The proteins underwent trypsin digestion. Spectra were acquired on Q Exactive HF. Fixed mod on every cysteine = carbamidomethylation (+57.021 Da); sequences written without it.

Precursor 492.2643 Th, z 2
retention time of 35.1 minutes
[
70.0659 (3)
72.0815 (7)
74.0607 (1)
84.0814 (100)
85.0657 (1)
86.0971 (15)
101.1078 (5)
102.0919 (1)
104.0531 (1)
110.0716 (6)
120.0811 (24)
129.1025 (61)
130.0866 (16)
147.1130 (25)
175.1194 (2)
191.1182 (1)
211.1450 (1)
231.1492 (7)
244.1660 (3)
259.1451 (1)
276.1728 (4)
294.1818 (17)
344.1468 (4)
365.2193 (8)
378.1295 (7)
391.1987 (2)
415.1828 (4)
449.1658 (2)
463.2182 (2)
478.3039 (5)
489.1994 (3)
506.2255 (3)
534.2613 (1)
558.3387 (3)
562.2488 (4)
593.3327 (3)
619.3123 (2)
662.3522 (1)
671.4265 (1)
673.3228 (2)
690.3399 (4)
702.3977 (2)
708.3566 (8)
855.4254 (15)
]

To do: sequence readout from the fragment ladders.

The neutral mass is 982.514 Da for the 2+ precursor at m/z 492.2643.

y series, reading in from the C-terminus, initial value water plus a proton (19.018):
y1 147.1130: +128.0952 = K
y2 294.1818: +147.0688 = F
y3 365.2193: +71.0375 = A
y4 478.3039: +113.0846 = L/I
y5 593.3327: +115.0288 = D
y6 708.3566: +115.0239 = D
y7 855.4254: +147.0688 = F
From the last y ion to the intact peptide (MH+): 128.10 = K

b series, read from the N-terminus, beginning at a proton (1.007):
b2 276.1728: +275.1655 = a gap, perhaps F + K
b3 391.1987: +115.0259 = D
b4 506.2255: +115.0268 = D
b5 619.3123: +113.0868 = L/I
From the last b ion to the whole peptide (MH+, less water): 346.20 = an unread stretch

Calculated mass 982.512 Da; matched peptide KFDDIAFK. Telling L from I takes more than these masses.

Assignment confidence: confident
Fragment matches: 84.0814 [K-NH3 immonium], 129.1025 [y1-H2O], 147.1130 [y1], 120.0811 [F immonium], 294.1818 [y2], 130.0866 [y1-NH3], 86.0971 [L/I immonium], 855.4254 [y7], 365.2193 [y3], 708.3566 [y6], 378.1295 [internal-FDD], 478.3039 [y4], 101.1078 [a1], 276.1728 [b2], 344.1468 [internal-DDI], 415.1828 [internal-DDIA], 489.1994 [b4-NH3], 506.2255 [b4], 593.3327 [y5], 673.3228 [b6-NH3], 391.1987 [b3], 619.3123 [b5], 259.1451 [b2-NH3]